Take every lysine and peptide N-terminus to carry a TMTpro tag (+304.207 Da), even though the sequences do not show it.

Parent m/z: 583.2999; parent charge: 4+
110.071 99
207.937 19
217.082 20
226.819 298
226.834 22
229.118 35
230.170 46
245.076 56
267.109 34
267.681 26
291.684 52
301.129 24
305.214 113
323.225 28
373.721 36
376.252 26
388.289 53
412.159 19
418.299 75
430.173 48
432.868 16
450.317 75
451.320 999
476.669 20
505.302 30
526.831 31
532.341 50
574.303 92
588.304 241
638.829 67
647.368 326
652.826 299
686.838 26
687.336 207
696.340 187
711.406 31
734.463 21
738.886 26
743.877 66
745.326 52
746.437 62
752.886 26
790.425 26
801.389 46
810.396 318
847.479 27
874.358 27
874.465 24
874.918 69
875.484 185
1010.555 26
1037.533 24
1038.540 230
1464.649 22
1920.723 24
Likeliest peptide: LNDVEYHESIDEMK
Match probability: 99%
Elemental formula: C89[13C]14H162N20[15N]4O34S
Theoretical neutral mass: 2329.1757 Da
Mass error: -2.2 ppm
Explained intensity: 77%
Observed mass: 2329.170 Da
Explained peaks: immonium H at 110.071; int. ES at 217.082; int. VE at 229.118; int. DE at 245.076; int. HE at 267.109; y2++ at 291.684; int. YH at 301.129; whole tag at 305.214; int. EYH-H2O at 412.159; b1 at 418.299; int. EYH at 430.173; y1 at 451.320; b2 at 532.341; b7++ at 588.304; b3 at 647.368; b8++ at 652.826; b9-H2O++ at 687.336; b9++ at 696.340; y3 at 711.406; b10-H2O++ at 743.877; b4 at 746.437; b10++ at 752.886; b11-H2O++ at 801.389; b11++ at 810.396; a5 at 847.479; b12++ at 874.918; b5 at 875.484; b6 at 1038.540

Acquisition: The peptides come from proteins digested with trypsin. MS used: Orbitrap Fusion Lumos.